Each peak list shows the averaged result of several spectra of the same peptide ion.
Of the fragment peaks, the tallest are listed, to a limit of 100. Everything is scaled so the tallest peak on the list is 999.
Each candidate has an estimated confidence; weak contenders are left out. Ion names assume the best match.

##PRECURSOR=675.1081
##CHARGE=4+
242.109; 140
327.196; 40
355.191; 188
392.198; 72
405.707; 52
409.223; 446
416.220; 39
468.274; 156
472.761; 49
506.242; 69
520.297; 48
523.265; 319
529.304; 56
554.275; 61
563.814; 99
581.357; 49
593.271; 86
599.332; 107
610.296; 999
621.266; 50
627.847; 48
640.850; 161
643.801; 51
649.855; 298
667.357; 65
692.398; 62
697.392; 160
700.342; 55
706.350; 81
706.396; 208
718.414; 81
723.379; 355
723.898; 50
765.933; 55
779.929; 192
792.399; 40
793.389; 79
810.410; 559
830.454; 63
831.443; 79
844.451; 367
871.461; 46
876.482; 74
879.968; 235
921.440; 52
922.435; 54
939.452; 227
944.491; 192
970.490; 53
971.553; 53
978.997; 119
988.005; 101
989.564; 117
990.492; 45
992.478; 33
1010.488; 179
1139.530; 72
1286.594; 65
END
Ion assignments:
ion	m/z
y3 +PHR	409.223
y4 +N	523.265
y5 +S	610.296
y6 +L	723.379
y7 +S	810.410
y7²⁺	405.707
y8 +E	939.452
y9 +A	1010.488
y10 +E	1139.530
y11 +F	1286.594
y11²⁺	643.801
y12²⁺ +I	700.342
y18²⁺	990.492
y19³⁺ +H	706.350
b2 +(ac)-AQ	242.109
b3 +I	355.191
b4 +L	468.274
b5 +L	581.357
b6 +H	718.414
b8 +GT	876.482
b9 +L	989.564
b10²⁺ +H	563.814
b11²⁺ +A	599.332
b12²⁺ +T	649.855
b13²⁺ +I	706.396
b14²⁺ +F	779.929
b15²⁺ +E	844.451
b16²⁺ +A	879.968
b17²⁺ +E	944.491
b18²⁺ +S	988.005
y3-NH3	392.198
y4-NH3	506.242
y5-NH3	593.271
y7-H2O	792.399
y7-NH3	793.389
y8-H2O	921.440
y9-H2O	992.478
b9-H2O	971.553
b12-H2O²⁺	640.850
b13-H2O²⁺	697.392
b16-NH3²⁺	871.461
b18-H2O²⁺	978.997
a3	327.196
y8-H2O isotope	922.435
Best hit: (ac)-AQILLHGTLHATIFEAESLSNPHR
Confidence in the match: 99%
Formula: C120H189N35O36 | Matched intensity: 90% | Cleavages seen: 19 of 23 | Protein: Phospholipase D alpha 1 (PLD1, Q43270) | Protein positions: 2-25 | Taxon: Zea mays | Order not fixed by the main ion series: A1-Q2, G7-T8, P22-R24

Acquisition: The sample is from Zea mays. The fragmentation method was CID.